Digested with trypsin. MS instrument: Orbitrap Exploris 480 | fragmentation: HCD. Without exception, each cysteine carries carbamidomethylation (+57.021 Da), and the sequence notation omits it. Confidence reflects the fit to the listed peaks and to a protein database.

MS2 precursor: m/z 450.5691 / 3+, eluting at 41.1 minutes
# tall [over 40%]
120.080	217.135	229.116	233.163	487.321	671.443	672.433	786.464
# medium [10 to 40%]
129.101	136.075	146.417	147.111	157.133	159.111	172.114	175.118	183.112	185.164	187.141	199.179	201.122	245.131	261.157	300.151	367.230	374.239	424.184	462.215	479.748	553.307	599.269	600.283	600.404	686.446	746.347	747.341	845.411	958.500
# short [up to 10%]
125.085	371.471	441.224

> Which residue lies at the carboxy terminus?
It is lysine (K).

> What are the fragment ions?
imm F 120.080; y1-H2O 129.101; y1 147.111; a2 217.135; b2 245.131; int IFI 374.239; int VFHG 441.224; y4 462.215; y8 2+ 479.748; y5 599.269; y6 746.347; y7 845.411; y8 958.500

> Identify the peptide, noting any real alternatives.
* MIFIVFHGEEK (0.99)